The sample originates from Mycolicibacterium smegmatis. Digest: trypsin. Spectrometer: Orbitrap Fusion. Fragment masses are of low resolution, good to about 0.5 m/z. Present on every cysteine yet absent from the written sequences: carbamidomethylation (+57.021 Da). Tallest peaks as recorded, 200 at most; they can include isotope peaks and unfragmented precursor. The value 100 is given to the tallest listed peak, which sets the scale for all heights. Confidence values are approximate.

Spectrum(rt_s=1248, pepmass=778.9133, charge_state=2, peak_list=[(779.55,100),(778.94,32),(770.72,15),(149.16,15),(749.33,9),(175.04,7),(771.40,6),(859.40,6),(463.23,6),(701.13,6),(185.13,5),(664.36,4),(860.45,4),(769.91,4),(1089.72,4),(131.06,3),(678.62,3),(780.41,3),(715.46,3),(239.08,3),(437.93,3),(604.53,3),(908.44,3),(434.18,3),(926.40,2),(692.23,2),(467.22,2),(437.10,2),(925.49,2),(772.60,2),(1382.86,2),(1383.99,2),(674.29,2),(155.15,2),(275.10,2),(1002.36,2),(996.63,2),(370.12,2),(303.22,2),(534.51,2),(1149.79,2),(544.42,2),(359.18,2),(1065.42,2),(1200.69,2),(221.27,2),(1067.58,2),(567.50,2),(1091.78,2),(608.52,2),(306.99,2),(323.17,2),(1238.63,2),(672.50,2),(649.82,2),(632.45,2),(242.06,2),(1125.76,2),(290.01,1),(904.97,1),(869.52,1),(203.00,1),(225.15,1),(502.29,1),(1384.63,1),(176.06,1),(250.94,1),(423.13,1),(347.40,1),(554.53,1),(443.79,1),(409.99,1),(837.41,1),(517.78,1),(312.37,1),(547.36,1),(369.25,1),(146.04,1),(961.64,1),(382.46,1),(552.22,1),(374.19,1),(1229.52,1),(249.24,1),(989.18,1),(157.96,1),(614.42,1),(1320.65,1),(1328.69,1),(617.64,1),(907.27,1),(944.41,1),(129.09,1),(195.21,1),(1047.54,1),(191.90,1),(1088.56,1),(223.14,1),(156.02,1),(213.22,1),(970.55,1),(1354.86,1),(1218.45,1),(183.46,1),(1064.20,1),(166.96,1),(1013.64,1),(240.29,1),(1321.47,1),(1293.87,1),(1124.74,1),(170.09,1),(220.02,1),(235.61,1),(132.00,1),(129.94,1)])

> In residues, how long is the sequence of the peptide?
Number of residues: 15.

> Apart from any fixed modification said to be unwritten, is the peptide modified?
No modification to report.

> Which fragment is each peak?
y1 +R 175.04, y2 +H 312.37, y9 925.49, y9^2+ 463.23, y10 +A 996.63, y11 +A 1067.58, y11^2+ 534.51, y12 +G 1124.74, y14^2+ +YI 701.13, b6 632.45, b14 1382.86, y9-NH3 908.44, b2-NH3 303.22, b5-NH3 544.42, b6-H2O 614.42, a1 129.09, p-H2O^2+ 769.91, p-NH3^2+ 770.72, b14 isotope 1383.99

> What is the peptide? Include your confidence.
RYIGAAPPAGHGPHR (95%)

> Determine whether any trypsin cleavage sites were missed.
n = 1; after R1.